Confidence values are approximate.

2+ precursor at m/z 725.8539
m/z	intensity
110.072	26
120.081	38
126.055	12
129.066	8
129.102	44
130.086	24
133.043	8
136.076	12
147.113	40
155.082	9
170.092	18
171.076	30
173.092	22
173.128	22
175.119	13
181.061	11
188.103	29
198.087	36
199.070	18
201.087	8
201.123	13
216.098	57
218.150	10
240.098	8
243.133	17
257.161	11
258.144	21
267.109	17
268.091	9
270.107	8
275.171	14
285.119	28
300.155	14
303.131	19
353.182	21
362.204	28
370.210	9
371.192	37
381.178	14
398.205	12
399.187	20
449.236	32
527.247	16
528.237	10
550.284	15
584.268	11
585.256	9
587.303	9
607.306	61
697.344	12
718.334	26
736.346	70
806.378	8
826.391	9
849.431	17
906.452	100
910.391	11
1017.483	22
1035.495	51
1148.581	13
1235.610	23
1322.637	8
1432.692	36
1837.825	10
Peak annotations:
y1+ 147.113
y2+ 275.171
y3+ 362.204
y4+ 449.236
y5+ 550.284
y6+ 607.306
y7+ 736.346
y8+ 849.431
y9+ 906.452
y10+ 1035.495
y11+ 1148.581
y12+ 1235.610
y13+ 1322.637
b2+ 216.098
b3+ 303.131
y1-H2O+ 129.102
y1-NH3+ 130.086
y2-H2O+ 257.161
y2-NH3+ 258.144
y7-H2O+ 718.334
y10-H2O+ 1017.483
b2-H2O+ 198.087
b2-NH3+ 199.070
b3-H2O+ 285.119
b4-H2O+ 398.205
b4-NH3+ 399.187
b5-H2O+ 527.247
b6-H2O+ 584.268
b6-NH3+ 585.256
b7-H2O+ 697.344
b8-H2O+ 826.391
a2+ 188.103
int(SL-CO) 173.128
int(SL) 201.123
int(LE) 243.133
int(LEG) 300.155
Proposed peptides:
1) QSSLEGIEGTSSQK (high)
Elemental formula: C58H99N17O26
Theoretical neutral mass: 1449.6947 Da
Explained intensity: 69%
Bond coverage: 13 of 13
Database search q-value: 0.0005

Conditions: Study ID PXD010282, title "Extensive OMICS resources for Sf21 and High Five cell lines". Species in the dataset: Spodoptera frugiperda and Trichoplusia ni. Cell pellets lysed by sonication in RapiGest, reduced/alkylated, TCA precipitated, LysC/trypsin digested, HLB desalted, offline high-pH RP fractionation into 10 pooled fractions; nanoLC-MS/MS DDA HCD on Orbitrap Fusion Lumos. Protease for the digest: trypsin. Note that fragments of known charge are reported as if singly charged.